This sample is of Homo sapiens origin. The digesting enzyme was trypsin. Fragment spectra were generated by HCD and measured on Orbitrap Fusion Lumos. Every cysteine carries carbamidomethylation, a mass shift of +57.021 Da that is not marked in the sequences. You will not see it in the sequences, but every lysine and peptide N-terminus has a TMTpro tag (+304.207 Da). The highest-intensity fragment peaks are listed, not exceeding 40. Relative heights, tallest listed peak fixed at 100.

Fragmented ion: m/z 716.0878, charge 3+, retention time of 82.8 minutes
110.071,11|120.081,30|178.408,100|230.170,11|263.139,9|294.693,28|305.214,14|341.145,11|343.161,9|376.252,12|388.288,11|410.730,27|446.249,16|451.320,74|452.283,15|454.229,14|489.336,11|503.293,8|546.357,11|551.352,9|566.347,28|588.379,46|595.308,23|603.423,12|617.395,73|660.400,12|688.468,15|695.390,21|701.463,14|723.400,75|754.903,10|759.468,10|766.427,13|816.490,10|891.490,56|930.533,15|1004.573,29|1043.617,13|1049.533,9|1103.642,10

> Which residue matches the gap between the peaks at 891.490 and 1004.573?
A gap of 113.083 fits leucine or isoleucine (L/I), residue mass 113.084.

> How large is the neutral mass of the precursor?
Result 2145.242 Da; calc: (m/z − 1.00728) × 3.

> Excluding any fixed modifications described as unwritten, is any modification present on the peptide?
No, none to report.

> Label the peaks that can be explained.
110.071 [imm. H], 120.081 [imm. F], 294.693 [y2^2], 305.214 [intact tag], 341.145 [internal GDPA], 343.161 [internal LND], 451.320 [y1], 452.283 [b1], 551.352 [b2], 588.379 [y2], 701.463 [y3], 723.400 [b4], 816.490 [y4], 891.490 [b6], 930.533 [y5], 1004.573 [b7], 1043.617 [y6], 1103.642 [b8]

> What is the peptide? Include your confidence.
FVGDPALVLNDIHK
Posterior probability: 99%

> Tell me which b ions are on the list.
b1, b2, b4, b6, b7 and b8.

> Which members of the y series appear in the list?
y1, y2, y3, y4, y5 and y6.

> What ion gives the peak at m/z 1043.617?
Assignment for m/z 1043.617: y6, i.e. the last 6 residues (LNDIHK), charge 1+.